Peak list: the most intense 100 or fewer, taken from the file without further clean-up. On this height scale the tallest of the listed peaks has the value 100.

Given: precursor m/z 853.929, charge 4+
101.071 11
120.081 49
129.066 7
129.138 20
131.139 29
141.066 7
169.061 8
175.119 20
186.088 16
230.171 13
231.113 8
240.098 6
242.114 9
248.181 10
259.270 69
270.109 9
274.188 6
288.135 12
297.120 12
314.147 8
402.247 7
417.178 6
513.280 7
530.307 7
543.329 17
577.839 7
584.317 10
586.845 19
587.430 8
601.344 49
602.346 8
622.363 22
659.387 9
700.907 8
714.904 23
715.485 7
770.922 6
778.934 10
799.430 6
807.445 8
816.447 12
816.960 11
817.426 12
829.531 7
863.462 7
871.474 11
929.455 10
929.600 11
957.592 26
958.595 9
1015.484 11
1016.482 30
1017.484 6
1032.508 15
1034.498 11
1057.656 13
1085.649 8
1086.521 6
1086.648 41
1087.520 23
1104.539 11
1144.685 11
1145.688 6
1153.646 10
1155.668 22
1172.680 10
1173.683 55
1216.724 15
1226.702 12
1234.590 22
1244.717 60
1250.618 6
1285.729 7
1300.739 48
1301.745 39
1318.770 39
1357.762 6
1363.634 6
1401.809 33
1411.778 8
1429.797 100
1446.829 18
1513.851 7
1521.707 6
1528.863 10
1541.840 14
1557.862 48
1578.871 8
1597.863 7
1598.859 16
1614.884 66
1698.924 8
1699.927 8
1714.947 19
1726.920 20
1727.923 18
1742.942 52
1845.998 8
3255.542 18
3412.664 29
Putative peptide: [+229.1629]-K[+229.1629]QNQQSASGQGQFGTEFASETNVQQVR
Estimated confidence: fairly high
Formula: C138[13C]8H232N42[15N]2O50; Explained intensity: 21%; Bonds covered: 11 of 26; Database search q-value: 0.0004; Source protein: Small, acid-soluble spore protein gamma-type (P84585); Position in protein: 15-41; Species: Bacillus subtilis; Order not fixed by the main ion series: S8-V23
Fragment assignments: 101.07 Q immonium; 120.08 F immonium; 129.14 reporter ion; 131.14 reporter ion; 175.12 y1; 230.17 tag ion; 274.19 y2; 402.25 y3; 513.28 y4-NH3; 530.31 y4; 543.33 b5^2+; 577.84 b6-H2O^2+; 586.85 b6^2+; 587.43 b1; 622.36 b7^2+; 715.49 b2; 829.53 b3; 929.60 a4; 957.59 b4; 958.60 b4 M+1; 1057.66 a5; 1085.65 b5; 1144.69 a6; 1145.69 a6 M+1; 1172.68 b6; 1226.70 b7-NH3

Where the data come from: This one is from Bacillus subtilis PY79. Experimental condition: strain: PY79; material: mature spores; extract: high pH reversed-phase peptide fraction; fraction: 4. Digestion of the proteins employed trypsin. MS used: Orbitrap Fusion.